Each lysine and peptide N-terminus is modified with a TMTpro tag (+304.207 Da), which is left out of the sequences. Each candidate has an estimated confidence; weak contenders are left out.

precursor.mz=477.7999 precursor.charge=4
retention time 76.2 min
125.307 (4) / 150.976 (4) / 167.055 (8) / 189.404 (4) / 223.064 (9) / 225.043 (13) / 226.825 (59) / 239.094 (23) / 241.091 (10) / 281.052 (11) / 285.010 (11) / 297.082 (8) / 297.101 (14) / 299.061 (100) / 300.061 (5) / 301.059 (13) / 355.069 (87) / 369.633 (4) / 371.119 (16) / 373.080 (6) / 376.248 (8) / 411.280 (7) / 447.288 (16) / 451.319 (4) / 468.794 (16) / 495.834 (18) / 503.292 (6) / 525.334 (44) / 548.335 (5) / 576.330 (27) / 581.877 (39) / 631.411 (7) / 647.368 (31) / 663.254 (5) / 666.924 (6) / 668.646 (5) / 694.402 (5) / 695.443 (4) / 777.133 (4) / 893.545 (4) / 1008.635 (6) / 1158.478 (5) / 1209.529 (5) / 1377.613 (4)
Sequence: AAEAVIIDTIRK
Confidence: 99%
Mods: only the fixed ones
Error: +0.2 ppm
Cleavages seen: 9 of 11
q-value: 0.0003
Residues the ladder does not order: T9-R11
Assigned peaks: 451.319 = y1 +K; 411.280 = y4++ +TIR; 468.794 = y5++ +D; 525.334 = y6++ +I; 581.877 = y7++ +I; 631.411 = y8++ +V; 666.924 = y9++ +A; 376.248 = b1 +A; 447.288 = b2 +A; 576.330 = b3 +E; 647.368 = b4 +A; 548.335 = a3

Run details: The proteins were cleaved with trypsin. Instrument used: Orbitrap Fusion Lumos.